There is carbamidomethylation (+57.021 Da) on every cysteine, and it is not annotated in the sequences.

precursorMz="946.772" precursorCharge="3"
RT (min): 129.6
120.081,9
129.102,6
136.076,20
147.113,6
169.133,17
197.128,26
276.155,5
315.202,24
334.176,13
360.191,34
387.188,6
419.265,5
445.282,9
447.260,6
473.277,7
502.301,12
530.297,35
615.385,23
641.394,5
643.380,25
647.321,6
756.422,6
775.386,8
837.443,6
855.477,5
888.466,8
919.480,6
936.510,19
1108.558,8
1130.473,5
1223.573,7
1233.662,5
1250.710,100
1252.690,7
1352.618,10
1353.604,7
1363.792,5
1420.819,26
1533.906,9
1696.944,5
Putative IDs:
1. FEDGVFTGNYVTGVEDGYIQELEEK - 0.90
Matched intensity: 19%
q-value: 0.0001
Neutral mass: 2837.294 Da
Residues the ladder does not order: F1-Y10, V11-V14, G17-Y18, E21-E23
Peak identities: 136.076 [Imm-Y], 1352.618 [y11], 120.081 [Imm-F], 1108.558 [y9], 888.466 [y7], 775.386 [y6], 1223.573 [y10], 147.113 [y1], 129.102 [y1-18], 647.321 [y5], 387.188 [y3-18], 1130.473 [b10], 276.155 [y2]

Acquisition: Proteolysis was carried out with trypsin. Fragmentation was done with HCD.